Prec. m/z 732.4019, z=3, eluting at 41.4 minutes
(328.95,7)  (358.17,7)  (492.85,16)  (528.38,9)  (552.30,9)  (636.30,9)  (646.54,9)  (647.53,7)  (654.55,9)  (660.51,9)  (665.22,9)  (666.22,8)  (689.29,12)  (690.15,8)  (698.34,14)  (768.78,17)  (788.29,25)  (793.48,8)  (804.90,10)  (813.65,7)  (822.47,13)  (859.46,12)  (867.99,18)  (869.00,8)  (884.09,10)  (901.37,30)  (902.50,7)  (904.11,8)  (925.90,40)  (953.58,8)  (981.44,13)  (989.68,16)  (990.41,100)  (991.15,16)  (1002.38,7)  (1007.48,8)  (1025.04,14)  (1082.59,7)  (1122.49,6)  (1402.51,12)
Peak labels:
| m/z | ion |
|---|---|
| 552.30 | y4 |
| 665.22 | y5 +L |
| 793.48 | y6 +K |
| 1007.48 | y8 +TL |
| 1122.49 | y9 +D |
| 884.09 | y15(2+) |
| 689.29 | b5 |
| 788.29 | b6 +V |
| 901.37 | b7 +L |
| 1002.38 | b8 +T |
| 1402.51 | b12 |
| 822.47 | b14(2+) +KL |
| 904.11 | b15(2+) +Y |
| 1025.04 | b17(2+) +QN |
| 990.41 | y8-NH3 |
| 528.38 | b9-H2O(2+) |
| 636.30 | b11-H2O(2+) |
| 902.50 | b7+i |
Best match: (cam)-SQRPYVLTADTLKLYQNK
Reliability: 0.65

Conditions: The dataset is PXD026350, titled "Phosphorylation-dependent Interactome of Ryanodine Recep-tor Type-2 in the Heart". Taxonomy: Mus musculus. Recorded for this sample: material: heart ventricle lysate. Peptides were generated by digestion with trypsin. Acquisition details: instrument LTQ Orbitrap Discovery, fragmentation CID. The fragment scans are low resolution (about ±0.5 m/z).